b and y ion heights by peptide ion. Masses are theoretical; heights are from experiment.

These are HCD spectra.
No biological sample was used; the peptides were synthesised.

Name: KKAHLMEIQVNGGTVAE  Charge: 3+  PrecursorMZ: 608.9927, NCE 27
129.102	39	b2^2
148.060	100	y1
219.098	58	y2
540.305	4	b9^2
589.839	7	b10^2
646.861	8	b11^2
675.372	7	b12^2
703.882	22	b13^2
754.406	73	b14^2
803.940	56	b15^2
839.459	45	b16^2

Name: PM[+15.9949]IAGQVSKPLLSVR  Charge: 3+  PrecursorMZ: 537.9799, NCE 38
175.119	20	y1
245.095	29	b2
274.187	2	y2
342.724	9	y6^2
358.180	13	b3
361.219	7	y3
406.771	3	y7^2
429.217	6	b4
474.303	18	y4
486.238	3	b5
587.388	15	y5
592.362	5	y11^2
614.297	14	b6
627.880	9	y12^2
684.440	100	y6
713.365	4	b7
812.535	7	y7
899.567	20	y8
998.636	7	y9
1183.716	3	y11
1254.753	3	y12

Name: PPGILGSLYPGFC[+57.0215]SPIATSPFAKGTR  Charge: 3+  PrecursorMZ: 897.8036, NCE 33
175.119	16	y1
333.188	6	y3
365.218	11	b4
478.302	6	b5
535.324	4	b6
623.351	13	y12^2
666.867	5	y13^2
679.389	5	y6
735.440	9	b8
776.441	19	y7
863.473	16	y8
897.454	8	y17^2
898.503	100	b9
964.521	18	y9
1035.558	20	y10
1052.578	12	b11
1148.642	9	y11
1245.695	23	y12
1332.727	10	y13
1492.758	5	y14

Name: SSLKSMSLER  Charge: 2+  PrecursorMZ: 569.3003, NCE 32
175.071	7	b2
175.119	14	y1
304.162	2	y2
416.250	3	b4
425.726	22	y7^2
482.268	10	y8^2
503.282	4	b5
504.278	11	y4
525.784	8	y9^2
634.323	1	b6
635.318	20	y5
721.355	1	b7
722.350	100	y6
834.439	1	b8
850.445	34	y7
963.529	6	y8
1050.561	1	y9

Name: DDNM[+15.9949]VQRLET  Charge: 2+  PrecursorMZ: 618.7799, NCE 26
120.066	26	y1
231.061	15	b2
249.108	18	y2
345.104	32	b3
362.192	8	y3
373.214	1	y6^2
438.187	100	b7^2
446.731	3	y7^2
492.139	82	b4
494.729	48	b8^2
503.753	22	y8^2
518.293	72	y4
559.251	70	b9^2
561.266	1	y9^2
591.208	29	b5
646.352	87	y5
719.266	12	b6
745.420	58	y6
875.368	43	b7
892.456	17	y7
988.452	53	b8
1006.499	5	y8
1117.494	18	b9

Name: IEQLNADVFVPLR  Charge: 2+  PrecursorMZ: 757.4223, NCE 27
175.119	11	y1
243.134	23	b2
288.203	5	y2
371.193	55	b3
385.256	100	y3
631.393	36	y5
636.359	9	y11^2
669.357	7	b6
730.461	23	y6
845.488	44	y7
883.452	3	b8
916.525	69	y8
1030.568	62	y9
1129.589	5	b10
1143.652	38	y10
1271.711	16	y11

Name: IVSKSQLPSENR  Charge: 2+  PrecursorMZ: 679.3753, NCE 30
175.119	5	y1
213.160	19	b2
289.162	15	y2
300.192	6	b3
428.287	6	b4
505.237	4	y4
515.319	7	b5
529.783	25	y9^2
573.299	86	y10^2
602.289	100	y5
622.833	27	y11^2
643.377	13	b6
715.373	30	y6
756.461	21	b7
843.432	29	y7
930.464	92	y8
1058.559	9	y9
1069.589	2	b10
1145.591	53	y10
1244.659	2	y11

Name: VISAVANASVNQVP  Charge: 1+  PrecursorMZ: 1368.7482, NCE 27
371.229	22	b4
470.297	15	b5
541.334	34	b6
655.377	35	b7
726.414	100	b8
813.446	31	b9
912.515	30	b10
1026.558	27	b11
1154.616	99	b12
1253.685	94	b13

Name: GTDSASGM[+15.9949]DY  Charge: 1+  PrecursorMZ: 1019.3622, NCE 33
159.076	32	b2
274.103	25	b3
297.108	57	y2
361.135	73	b4
432.173	44	b5
444.144	100	y3
519.205	28	b6
588.197	90	y5

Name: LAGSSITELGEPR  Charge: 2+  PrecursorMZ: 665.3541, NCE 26
175.119	24	y1
185.128	46	b2
242.150	25	b3
272.172	57	y2
329.182	16	b4
401.209	16	y7^2
401.214	16	y3
416.214	10	b5
458.236	55	y4
529.298	11	b6
571.320	27	y5
573.293	5	y11^2
608.812	15	y12^2
700.362	41	y6
759.388	14	b8
801.410	100	y7
914.494	26	y8
1001.526	29	y9
1088.558	8	y10
1145.580	47	y11
1216.617	8	y12

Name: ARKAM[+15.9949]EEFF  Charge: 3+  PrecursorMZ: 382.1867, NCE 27
166.086	100	y1
228.146	4	b2
287.660	2	b5^2
313.155	2	y2
352.181	11	b6^2
356.240	2	b3
416.703	35	b7^2
490.237	17	b8^2
574.313	5	b5
703.356	5	b6
832.398	9	b7

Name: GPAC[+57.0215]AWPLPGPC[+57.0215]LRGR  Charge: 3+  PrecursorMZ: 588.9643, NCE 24
155.081	10	b2
226.119	10	b3
386.149	8	b4
456.745	10	y8^2
457.186	11	b5
561.814	100	y10^2
643.266	15	b6
654.853	56	y11^2
690.372	53	y12^2
770.387	37	y13^2
805.906	30	y14^2